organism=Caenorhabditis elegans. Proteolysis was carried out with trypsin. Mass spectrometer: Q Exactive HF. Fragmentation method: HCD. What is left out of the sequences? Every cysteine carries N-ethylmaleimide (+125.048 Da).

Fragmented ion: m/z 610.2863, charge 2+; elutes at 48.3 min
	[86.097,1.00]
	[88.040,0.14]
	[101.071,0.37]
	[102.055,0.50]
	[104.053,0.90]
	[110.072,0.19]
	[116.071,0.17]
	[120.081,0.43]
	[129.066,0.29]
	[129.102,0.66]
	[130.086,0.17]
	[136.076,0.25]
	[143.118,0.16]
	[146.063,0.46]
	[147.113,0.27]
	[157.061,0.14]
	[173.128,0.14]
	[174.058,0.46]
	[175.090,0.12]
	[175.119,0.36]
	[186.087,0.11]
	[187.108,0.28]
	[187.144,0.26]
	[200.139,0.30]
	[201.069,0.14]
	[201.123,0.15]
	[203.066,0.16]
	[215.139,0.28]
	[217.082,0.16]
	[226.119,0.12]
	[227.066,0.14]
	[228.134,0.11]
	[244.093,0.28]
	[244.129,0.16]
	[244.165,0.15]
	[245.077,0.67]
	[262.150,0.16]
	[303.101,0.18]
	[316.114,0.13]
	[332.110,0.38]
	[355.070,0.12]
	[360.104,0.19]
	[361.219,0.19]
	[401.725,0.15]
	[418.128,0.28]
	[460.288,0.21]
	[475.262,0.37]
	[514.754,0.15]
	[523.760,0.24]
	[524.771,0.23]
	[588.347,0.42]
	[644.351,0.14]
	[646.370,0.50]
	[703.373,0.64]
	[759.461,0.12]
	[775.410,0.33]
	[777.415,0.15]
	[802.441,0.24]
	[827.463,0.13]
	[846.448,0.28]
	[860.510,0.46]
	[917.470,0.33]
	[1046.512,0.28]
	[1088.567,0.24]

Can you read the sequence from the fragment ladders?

At charge 2+, a precursor m/z of 610.2863 gives a neutral mass of 1218.558 Da.

y ions, from the C-terminus, starting at water plus a proton (19.018):
y1 175.119: +156.101 = R
y? 475.262: +300.143 = a stretch of undetermined residues
y? 588.347: +113.085 = L/I
y? 703.373: +115.026 = D
y? 802.441: +99.068 = V
y? 917.470: +115.029 = D
y? 1046.512: +129.042 = E
Taking the last y ion from MH+ leaves 173.05 = M with the terminal +42.01

Series: b; read from: N-terminus; start: a proton (1.007):
b1 174.058: +173.051 = M with the terminal +42.01
b2 303.101: +129.043 = E
b3 418.128: +115.027 = D

Sequence with mass gaps: [Acetyl]-MEDVDL(300.143 Da)R. Mass does not tell L from I, so L stands for either.

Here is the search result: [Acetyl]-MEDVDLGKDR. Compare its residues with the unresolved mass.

Gap 300.143 -> GKD (300.143)
Its calculated mass is 1218.555 Da, and the precursor gives 1218.558.

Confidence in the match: near certain
Assignments: 86.097 -> imm L/I, 104.053 -> imm M, 703.373 -> y6, 102.055 -> imm E, 174.058 -> b1, 146.063 -> a1, 588.347 -> y5, 475.262 -> y4, 175.119 -> y1, 917.470 -> y8, 418.128 -> b3, 1046.512 -> y9, 802.441 -> y7, 523.760 -> y9++, 303.101 -> b2, 514.754 -> y9-H2O++, 401.725 -> y7++, 88.040 -> imm D